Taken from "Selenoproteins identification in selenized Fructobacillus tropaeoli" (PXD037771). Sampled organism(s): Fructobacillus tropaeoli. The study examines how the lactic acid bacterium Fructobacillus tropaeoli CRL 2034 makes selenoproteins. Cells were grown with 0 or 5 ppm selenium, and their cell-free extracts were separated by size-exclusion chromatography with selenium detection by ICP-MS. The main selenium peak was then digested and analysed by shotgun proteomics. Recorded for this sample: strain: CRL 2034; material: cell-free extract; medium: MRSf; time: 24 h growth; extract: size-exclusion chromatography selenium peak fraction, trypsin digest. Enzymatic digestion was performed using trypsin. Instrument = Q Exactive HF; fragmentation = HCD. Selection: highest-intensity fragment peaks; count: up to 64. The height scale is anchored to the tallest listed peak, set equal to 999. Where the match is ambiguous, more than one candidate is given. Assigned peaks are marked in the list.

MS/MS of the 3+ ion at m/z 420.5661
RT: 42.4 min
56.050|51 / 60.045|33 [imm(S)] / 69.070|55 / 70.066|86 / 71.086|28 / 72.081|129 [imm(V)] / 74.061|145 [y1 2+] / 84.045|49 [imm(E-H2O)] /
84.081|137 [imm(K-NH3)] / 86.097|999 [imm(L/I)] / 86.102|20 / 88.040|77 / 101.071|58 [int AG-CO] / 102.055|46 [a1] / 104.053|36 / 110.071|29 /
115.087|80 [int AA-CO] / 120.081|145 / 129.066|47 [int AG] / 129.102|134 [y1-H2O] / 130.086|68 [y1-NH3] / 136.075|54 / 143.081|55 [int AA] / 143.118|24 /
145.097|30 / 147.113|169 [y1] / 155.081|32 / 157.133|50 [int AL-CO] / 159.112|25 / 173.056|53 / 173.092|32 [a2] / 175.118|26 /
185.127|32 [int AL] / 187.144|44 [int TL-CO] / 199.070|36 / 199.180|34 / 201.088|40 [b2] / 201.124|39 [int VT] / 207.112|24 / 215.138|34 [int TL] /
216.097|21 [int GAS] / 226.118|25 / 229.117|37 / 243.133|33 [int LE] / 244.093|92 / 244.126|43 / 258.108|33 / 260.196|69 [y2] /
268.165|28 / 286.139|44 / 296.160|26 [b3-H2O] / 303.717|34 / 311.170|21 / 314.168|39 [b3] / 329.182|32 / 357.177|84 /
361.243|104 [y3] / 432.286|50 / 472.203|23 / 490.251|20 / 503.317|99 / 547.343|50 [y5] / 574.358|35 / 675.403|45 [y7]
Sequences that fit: {"EALEAAGASVTLK": 0.99}
Monoisotopic mass: 1258.6769 Da
Precursor mass error: -0.3 ppm
Explained intensity: 64%
Source protein: Large ribosomal subunit protein bL12 (rplL, A0A3F3H2B6)
Protein positions: 110-122
Observed mass: 1258.676 Da